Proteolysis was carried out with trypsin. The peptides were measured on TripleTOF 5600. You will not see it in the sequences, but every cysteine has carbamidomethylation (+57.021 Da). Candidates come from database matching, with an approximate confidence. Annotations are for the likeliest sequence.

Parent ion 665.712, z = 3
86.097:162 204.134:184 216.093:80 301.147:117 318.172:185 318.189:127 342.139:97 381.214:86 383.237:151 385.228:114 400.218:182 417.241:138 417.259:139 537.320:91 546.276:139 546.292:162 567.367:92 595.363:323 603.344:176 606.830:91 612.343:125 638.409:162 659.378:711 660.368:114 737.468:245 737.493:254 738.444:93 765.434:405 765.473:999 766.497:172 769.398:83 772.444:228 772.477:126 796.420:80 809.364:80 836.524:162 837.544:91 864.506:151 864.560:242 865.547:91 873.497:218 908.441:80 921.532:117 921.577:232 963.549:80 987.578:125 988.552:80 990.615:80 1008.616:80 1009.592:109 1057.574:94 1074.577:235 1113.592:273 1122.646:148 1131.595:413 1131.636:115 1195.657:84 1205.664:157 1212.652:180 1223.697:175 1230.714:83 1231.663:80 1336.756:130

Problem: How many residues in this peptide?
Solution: Length: 19 residues.

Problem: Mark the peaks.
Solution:
| m/z | ion |
|---|---|
| 765.473 | b7 |
| 659.378 | y6 |
| 1131.595 | y11 |
| 595.363 | b5 |
| 1113.592 | y11-H2O |
| 737.468 | a7 |
| 1074.577 | y10 |
| 772.444 | y7 |
| 873.497 | y8 |
| 318.172 | y3 |
| 204.134 | y2 |
| 400.218 | y4-NH3 |
| 1212.652 | y12-H2O |
| 603.344 | b12-H2O++ |
| 1223.697 | b12 |
| 86.097 | immonium L/I |
| 546.292 | y5 |
| 1205.664 | b12-H2O |
| 383.237 | b7++ |
| 1122.646 | b11 |
| 417.241 | y4 |
| 1336.756 | b13 |
| 612.343 | b12++ |
| 301.147 | y3-NH3 |
| 660.368 | b13-NH3++ |
| 606.830 | y12-H2O++ |

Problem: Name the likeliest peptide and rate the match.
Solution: DRLPLAVVGSNTIIEVNGK, secure, 99%

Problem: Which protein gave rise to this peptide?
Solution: Septin-7 (SEPTIN7, Q16181), residues 242 to 260.

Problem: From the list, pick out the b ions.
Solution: b5, b7, b11, b12 and b13.